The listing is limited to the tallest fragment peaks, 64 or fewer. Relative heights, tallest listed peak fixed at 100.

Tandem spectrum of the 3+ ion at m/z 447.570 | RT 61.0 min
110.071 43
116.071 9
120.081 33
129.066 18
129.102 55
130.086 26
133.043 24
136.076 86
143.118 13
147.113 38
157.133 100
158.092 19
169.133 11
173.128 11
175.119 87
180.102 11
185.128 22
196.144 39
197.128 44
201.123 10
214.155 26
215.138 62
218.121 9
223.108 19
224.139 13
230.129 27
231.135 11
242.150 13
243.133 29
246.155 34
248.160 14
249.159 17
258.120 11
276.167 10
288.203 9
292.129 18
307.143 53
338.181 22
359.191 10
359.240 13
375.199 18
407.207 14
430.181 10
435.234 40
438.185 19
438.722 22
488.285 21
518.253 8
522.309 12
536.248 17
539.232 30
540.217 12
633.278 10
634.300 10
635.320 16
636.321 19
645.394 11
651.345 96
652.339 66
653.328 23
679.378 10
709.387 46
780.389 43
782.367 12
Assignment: TVHPSSPSIPYR [probable]
Cleavages seen: 4 of 11 | Precursor neutral mass: 1339.688 Da
Ion assignments:
m/z 175.119: y1
m/z 201.123: b2
m/z 338.181: b3
m/z 435.234: b4
m/z 218.121: b4^2
m/z 158.092: y1-NH3
m/z 173.128: a2
m/z 110.071: Imm-H
m/z 136.076: Imm-Y

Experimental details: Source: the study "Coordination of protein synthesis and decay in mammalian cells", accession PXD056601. The sample material stems from Mus musculus. The digestion used trypsin. Instrument and fragmentation method: Orbitrap Exploris 480, HCD.